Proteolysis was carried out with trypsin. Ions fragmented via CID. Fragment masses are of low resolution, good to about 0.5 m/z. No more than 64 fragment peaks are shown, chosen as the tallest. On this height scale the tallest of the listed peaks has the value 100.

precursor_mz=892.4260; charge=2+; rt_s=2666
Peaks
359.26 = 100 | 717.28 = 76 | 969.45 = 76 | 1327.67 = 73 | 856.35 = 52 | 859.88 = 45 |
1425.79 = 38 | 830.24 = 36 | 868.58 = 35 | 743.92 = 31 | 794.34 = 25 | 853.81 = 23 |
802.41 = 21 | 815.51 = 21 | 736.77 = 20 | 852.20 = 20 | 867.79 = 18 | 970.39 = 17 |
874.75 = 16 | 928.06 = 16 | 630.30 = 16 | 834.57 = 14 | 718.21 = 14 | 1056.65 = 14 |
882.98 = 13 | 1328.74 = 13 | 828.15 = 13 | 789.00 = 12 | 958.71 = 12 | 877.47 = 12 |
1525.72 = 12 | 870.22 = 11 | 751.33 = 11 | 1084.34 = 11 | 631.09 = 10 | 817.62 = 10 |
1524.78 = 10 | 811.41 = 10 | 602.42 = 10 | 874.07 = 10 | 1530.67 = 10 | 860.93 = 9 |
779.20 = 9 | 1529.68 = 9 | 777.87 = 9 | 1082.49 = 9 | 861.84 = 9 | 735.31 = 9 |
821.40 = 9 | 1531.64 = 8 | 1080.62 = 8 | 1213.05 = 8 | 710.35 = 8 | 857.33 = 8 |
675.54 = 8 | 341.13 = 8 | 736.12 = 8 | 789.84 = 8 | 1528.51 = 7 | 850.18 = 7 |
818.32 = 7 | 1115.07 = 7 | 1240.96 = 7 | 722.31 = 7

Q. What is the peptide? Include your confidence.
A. (tmtpro)-S(ph)VEDLPEGVDPSR - 0.99

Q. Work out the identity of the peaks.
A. 359.26: y3; 630.30: y6; 856.35: y8; 969.45: y9; 1084.34: y10; 815.51: b4; 1425.79: b10; 341.13: y3-H2O; 602.42: b3-H3PO4; 717.28: b4-H3PO4; 830.24: b5-H3PO4; 1056.65: b7-H3PO4; 1327.67: b10-H3PO4; 718.21: b4-H3PO4 M+1; 857.33: y8 M+1; 970.39: y9 M+1; 1328.74: b10-H3PO4 M+1